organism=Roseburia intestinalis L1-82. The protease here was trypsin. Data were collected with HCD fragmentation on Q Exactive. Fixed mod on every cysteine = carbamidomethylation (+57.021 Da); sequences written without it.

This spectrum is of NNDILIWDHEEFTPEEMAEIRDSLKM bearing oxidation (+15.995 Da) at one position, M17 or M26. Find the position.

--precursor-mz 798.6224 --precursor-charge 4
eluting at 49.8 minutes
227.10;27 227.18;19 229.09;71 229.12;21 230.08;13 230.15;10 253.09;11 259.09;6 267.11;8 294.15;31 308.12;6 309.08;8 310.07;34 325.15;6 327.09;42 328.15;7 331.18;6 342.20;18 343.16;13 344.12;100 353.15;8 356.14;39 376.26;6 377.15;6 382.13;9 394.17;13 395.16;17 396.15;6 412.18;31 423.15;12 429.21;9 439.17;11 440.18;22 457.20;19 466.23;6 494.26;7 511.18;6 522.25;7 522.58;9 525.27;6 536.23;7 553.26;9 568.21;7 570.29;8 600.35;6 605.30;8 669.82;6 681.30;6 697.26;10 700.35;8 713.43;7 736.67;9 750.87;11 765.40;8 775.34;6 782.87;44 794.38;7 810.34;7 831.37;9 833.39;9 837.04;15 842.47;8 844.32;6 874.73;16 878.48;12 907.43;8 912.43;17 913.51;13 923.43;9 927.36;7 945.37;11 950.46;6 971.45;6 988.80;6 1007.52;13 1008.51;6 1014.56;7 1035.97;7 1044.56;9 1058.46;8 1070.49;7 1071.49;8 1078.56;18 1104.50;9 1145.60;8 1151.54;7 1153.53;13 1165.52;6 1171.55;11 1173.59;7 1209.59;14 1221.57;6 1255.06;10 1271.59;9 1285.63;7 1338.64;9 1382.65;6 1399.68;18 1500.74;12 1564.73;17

Result: site M26, NNDILIWDHEEFTPEEMAEIRDSLKM(ox). M26, not M17, is consistent with y2 at 294.15, y8 at 1007.52 and y9 at 1078.56.

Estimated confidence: 99%
Fragment annotation:
internal PE: 227.10
internal IL: 227.18
b2: 229.09
internal DI: 229.12
internal ND: 230.08
y2-CH4SO: 230.15
internal DH: 253.09
internal EE: 259.09
internal HE: 267.11
y2: 294.15
b3-NH3: 327.09
internal TPE: 328.15
internal DIL: 342.20
internal NDI: 343.16
b3: 344.12
internal PEE: 356.14
internal DHE: 382.13
internal HEE: 396.15
a4: 429.21
internal WDH: 439.17
b4-NH3: 440.18
b4: 457.20
y4: 494.26
internal DHEE: 511.18
y13(3+): 522.25
y13(3+) M+1: 522.58
b5-NH3: 553.26
internal WDHE: 568.21
b5: 570.29
y10(2+): 605.30
y11(2+): 669.82
y18(3+): 736.67
y13-CH4SO(2+): 750.87
y6: 765.40
y13(2+): 782.87
y14(2+): 833.39
y20(3+): 837.04
y21(3+): 874.73
y7: 878.48
y22(3+): 912.43
y16(2+): 971.45
y8: 1007.52
y9-CH4SO: 1014.56
y17(2+): 1035.97
y9: 1078.56
y18(2+): 1104.50
y10-CH4SO: 1145.60
y10: 1209.59
y20(2+): 1255.06
y11: 1338.64
y13-CH4SO: 1500.74
y13: 1564.73